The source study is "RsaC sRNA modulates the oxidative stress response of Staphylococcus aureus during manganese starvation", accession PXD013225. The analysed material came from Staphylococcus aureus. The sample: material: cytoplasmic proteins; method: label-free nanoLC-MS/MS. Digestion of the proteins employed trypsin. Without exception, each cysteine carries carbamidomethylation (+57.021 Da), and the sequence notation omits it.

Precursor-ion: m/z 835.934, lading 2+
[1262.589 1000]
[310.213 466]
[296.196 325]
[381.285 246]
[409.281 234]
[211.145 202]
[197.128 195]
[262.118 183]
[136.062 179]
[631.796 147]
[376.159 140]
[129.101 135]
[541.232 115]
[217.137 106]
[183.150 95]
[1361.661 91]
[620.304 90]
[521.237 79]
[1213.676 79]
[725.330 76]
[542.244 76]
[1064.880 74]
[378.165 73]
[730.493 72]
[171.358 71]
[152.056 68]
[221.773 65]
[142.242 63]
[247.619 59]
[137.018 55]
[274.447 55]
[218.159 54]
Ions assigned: 129.10 is y1-18, 183.15 is a2, 197.13 is PV internal, 211.15 is b2, 296.20 is PVV internal, 310.21 is b3, 381.29 is a4, 409.28 is b4, 521.24 is y4, 542.24 is PANMQ internal, 620.30 is y5, 631.80 is y11(2+), 1262.59 is y11, 1361.66 is y12
Proposed sequence: LPVVPANMQTVMNEK
Confidence in the match: high
Runners-up: nothing close
Cleavages seen: 5 of 14
Source protein: GMP reductase (guaC, P60562)
Residues: 37-51
Organism: Staphylococcus aureus
Residues whose order the peaks leave open: L1-P2, P5-T10, M12-K15